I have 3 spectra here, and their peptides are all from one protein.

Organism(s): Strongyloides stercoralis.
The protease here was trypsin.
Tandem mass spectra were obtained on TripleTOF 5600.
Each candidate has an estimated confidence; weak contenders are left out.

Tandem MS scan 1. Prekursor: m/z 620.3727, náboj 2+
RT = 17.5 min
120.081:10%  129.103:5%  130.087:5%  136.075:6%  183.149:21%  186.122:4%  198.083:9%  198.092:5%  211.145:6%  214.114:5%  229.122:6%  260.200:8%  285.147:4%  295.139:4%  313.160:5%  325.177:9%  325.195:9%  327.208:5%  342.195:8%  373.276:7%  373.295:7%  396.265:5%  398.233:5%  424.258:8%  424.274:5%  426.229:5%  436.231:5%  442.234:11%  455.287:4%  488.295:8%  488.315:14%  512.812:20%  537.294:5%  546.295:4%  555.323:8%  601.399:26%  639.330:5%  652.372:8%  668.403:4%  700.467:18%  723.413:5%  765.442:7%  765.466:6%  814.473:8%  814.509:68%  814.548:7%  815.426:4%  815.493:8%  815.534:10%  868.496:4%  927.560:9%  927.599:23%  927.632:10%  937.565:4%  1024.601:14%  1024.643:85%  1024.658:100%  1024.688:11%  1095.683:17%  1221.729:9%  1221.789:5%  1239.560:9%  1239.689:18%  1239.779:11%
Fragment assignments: 1024.643 [y9], 814.509 [y7], 601.399 [y5], 927.599 [y8], 700.467 [y6], 1095.683 [y10], 488.315 [y4], 442.234 [int. NVID], 424.258 [int. PINV], 652.372 [int. PINVID], 260.200 [y2], 373.276 [y3], 129.103 [y1-H2O], 130.087 [y1-NH3], 327.208 [int. INV], 426.229 [b5], 198.092 [b3-H2O], 295.139 [b4-H2O], 455.287 [y8-H2O(2+)]
Sequence: GSAPINVIDILK
Posterior probability: 99%

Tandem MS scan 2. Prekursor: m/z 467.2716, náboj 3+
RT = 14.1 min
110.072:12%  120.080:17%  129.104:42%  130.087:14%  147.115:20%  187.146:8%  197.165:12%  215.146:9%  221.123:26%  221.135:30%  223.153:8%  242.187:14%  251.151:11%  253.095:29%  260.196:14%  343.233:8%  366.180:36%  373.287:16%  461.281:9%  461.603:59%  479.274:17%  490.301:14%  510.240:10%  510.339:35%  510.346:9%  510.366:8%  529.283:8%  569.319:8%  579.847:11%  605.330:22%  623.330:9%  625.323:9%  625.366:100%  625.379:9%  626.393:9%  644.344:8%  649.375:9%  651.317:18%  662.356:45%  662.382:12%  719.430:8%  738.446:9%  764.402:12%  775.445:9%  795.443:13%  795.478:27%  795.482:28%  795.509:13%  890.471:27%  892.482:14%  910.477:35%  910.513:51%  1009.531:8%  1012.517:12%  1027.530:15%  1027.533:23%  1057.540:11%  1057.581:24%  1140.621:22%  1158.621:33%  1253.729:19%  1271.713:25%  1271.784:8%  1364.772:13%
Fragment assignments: 625.366 [y5], 461.603 [p-NH3(3+)], 910.513 [y8], 662.356 [b6], 129.104 [y1-H2O], 366.180 [int. IDH], 510.339 [y4], 1158.621 [y10], 253.095 [int. DH], 890.471 [b8], 795.478 [y7], 1271.713 [y11], 1057.581 [y9], 1140.621 [b10], 605.330 [b5], 147.115 [y1], 120.080 [F immonium], 373.287 [y3], 1027.530 [b9], 892.482 [y8-H2O], 490.301 [b4], 260.196 [y2], 242.187 [b2], 130.087 [y1-NH3], 110.072 [H immonium], 251.151 [int. HL], 775.445 [b7], 738.446 [y6], 187.146 [y3(2+)], 644.344 [b6-H2O], 1009.531 [b9-H2O], 529.283 [y9(2+)], 343.233 [b3]
Sequence: KLTFDGIDHLLK
Posterior probability: 99%

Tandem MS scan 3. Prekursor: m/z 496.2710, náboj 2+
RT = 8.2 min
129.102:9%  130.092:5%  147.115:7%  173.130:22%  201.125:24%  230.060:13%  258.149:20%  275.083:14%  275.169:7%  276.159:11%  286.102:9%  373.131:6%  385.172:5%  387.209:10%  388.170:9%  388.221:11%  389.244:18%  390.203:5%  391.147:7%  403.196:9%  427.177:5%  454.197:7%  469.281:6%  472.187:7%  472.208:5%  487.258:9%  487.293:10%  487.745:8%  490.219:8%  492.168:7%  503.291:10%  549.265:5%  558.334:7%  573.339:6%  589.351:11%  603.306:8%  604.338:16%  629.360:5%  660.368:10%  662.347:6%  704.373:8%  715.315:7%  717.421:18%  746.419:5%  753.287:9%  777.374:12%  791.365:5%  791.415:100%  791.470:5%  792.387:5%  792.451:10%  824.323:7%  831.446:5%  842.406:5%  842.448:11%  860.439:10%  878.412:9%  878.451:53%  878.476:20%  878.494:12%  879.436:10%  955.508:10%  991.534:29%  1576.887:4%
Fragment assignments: 791.415 [y7], 878.451 [y8], 991.534 [p], 201.125 [b2], 173.130 [a2], 258.149 [y2-H2O], 389.244 [y3], 276.159 [y2], 589.351 [y5], 860.439 [y8-H2O], 387.209 [y7-H2O(2+)], 487.258 [p-H2O(2+)], 704.373 [y6], 603.306 [b6], 391.147 [int. SSDT], 147.115 [y1], 385.172 [b4-H2O]
Sequence: LSSDTVIEK
Posterior probability: 99%

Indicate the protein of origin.
Uncharacterized protein (A0A0K0DZ06).

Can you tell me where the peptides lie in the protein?
KLTFDGIDHLLK (38-49), GSAPINVIDILK (57-68), LSSDTVIEK (88-96).

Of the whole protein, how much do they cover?
33 of its 151 residues (22%).